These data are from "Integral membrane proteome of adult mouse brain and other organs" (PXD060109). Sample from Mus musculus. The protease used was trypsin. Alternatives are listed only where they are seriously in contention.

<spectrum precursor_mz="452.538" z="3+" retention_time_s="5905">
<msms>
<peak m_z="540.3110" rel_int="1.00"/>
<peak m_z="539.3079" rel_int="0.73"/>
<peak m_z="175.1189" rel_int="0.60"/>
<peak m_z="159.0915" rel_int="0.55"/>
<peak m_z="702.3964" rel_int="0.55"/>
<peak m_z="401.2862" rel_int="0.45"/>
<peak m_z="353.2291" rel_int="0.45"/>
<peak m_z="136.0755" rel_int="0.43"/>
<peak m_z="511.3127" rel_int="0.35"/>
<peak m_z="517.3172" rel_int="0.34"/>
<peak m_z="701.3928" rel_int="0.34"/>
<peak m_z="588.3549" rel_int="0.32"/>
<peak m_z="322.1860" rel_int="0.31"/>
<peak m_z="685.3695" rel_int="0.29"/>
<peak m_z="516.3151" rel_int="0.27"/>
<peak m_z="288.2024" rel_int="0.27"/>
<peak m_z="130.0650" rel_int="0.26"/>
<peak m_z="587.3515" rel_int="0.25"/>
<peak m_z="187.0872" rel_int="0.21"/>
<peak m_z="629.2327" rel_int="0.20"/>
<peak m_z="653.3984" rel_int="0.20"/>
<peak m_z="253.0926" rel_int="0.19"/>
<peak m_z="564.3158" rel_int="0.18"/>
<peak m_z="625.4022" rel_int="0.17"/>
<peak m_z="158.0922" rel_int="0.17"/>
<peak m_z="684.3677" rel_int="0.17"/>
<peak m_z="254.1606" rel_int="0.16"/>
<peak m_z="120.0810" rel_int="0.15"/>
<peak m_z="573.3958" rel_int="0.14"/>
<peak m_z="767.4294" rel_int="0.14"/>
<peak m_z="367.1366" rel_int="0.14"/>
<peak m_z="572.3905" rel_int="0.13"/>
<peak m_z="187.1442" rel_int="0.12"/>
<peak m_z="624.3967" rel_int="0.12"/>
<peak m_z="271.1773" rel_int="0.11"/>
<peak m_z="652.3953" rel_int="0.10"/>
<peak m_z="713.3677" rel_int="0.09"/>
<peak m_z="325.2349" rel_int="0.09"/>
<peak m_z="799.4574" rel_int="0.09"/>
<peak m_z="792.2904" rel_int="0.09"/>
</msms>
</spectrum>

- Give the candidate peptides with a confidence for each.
    DHNFDYLEFR: 99%

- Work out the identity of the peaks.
  175.1189 -> y1, 322.1860 -> y2, 564.3158 -> y4, 253.0926 -> b2, 367.1366 -> b3, 629.2327 -> b5, 792.2904 -> b6, 158.0922 -> y1-NH3, 120.0810 -> immonium F, 136.0755 -> immonium Y
Another precursor seems to contribute: RPVWINADILR [z=3] - 254.1606 -> b2, 288.2024 -> y2, 353.2291 -> b3, 401.2862 -> y3, 516.3151 -> y4, 539.3079 -> b4, 587.3515 -> y5, 652.3953 -> b5, 701.3928 -> y6